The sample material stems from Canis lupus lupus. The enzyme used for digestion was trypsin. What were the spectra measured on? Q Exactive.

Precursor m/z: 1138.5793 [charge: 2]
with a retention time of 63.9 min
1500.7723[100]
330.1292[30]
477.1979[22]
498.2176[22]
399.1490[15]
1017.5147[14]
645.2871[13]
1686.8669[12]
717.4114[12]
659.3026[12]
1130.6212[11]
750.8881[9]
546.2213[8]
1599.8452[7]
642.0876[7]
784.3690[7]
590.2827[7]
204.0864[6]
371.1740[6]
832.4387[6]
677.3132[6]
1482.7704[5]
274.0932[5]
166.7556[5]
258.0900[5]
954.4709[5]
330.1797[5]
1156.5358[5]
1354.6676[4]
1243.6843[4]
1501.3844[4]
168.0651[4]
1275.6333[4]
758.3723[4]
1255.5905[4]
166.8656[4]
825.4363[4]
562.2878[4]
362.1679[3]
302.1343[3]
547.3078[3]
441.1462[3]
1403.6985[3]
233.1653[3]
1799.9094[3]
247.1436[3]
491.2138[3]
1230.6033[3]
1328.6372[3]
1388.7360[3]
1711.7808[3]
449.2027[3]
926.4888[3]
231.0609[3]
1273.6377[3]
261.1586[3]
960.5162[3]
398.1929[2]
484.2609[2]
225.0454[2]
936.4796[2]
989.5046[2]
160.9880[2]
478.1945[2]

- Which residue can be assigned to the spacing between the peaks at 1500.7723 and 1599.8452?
  That is a gap of 99.0729, so it matches valine (V) (residue mass 99.0684).

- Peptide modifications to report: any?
  Yes, it has carbamidomethylation on C9 and deamidation on N14.

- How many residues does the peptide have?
  Residues: 21.

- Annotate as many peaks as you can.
  547.3078 (y5); 717.4114 (y7 +GI); 832.4387 (y8 +N[+0.9840]); 1017.5147 (y10 +GQ); 1130.6212 (y11 +L); 1243.6843 (y12 +I); 1403.6985 (y13 +C[+57.0215]); 1500.7723 (y14 +P); 750.8881 (y14^2); 1599.8452 (y15 +V); 1686.8669 (y16 +S); 231.0609 (b2 +DD); 330.1292 (b3 +V); 477.1979 (b4 +F); 590.2827 (b5 +L); 677.3132 (b6 +S); 1482.7704 (y14-H2O); 659.3026 (b6-H2O); 758.3723 (b7-H2O); 302.1343 (a3); 449.2027 (a4); 562.2878 (a5); 233.1653 (FL-CO internal); 247.1436 (VF internal); 258.0900 (PC[+57.0215] internal); 261.1586 (FL internal); 362.1679 (DVF internal); 371.1740 (PC[+57.0215]I internal); 484.2609 (PC[+57.0215]IL internal)

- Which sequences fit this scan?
  DDVFLSVPC[+57.0215]ILGQN[+0.9840]GISDVVK
Estimated probability: 0.99
Other candidates: none